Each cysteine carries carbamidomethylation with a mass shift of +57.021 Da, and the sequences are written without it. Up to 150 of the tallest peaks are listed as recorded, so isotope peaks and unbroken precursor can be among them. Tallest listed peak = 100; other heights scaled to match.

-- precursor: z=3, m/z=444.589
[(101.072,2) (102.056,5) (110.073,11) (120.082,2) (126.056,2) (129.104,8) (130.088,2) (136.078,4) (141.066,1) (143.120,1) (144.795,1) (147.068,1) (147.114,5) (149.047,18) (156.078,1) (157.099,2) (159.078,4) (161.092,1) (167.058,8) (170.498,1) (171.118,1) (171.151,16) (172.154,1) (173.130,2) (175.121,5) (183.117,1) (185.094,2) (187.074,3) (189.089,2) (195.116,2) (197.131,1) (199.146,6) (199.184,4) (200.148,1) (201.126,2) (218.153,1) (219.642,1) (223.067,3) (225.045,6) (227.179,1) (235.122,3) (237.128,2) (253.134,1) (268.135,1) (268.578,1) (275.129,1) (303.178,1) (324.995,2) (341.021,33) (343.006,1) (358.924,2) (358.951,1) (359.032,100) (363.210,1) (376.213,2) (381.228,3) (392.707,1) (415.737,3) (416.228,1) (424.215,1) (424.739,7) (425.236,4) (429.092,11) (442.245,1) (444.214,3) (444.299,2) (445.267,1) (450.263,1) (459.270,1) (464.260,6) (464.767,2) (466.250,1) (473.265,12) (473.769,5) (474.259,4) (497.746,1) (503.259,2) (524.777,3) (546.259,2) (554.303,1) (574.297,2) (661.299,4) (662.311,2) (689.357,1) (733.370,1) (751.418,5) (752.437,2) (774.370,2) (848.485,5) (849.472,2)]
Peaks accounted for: 147.114 (y1 +K), 381.228 (y3 +PH), 751.418 (y7), 376.213 (y7^2), 424.739 (y8^2 +P), 473.265 (y9^2 +P), 199.146 (b2 +VV), 129.104 (y1-H2O), 130.088 (y1-NH3), 415.737 (y8-H2O^2), 416.228 (y8-NH3^2), 464.260 (y9-H2O^2), 171.151 (a2), 110.073 (H immonium), 172.154 (a2 isotope), 200.148 (b2 isotope), 425.236 (y8^2 isotope), 473.769 (y9^2 isotope)
Call: VVTSPPPTTAPHK
Reliability: 99%
Molecular formula: C60H98N16O18
Cleavages seen: 6 of 12
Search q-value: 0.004
Taxon: Homo sapiens
Neutral mass: 1330.745 Da
Residues the ladder does not order: T3-S4, P7-A10, P11-H12

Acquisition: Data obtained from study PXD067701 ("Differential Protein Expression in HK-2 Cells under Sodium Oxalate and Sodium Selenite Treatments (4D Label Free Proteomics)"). Organism of origin: Homo sapiens. Recorded for this sample: strain: HK-2; material: cells. The proteins had been digested by trypsin. MS instrument: Q Exactive | fragmentation: HCD.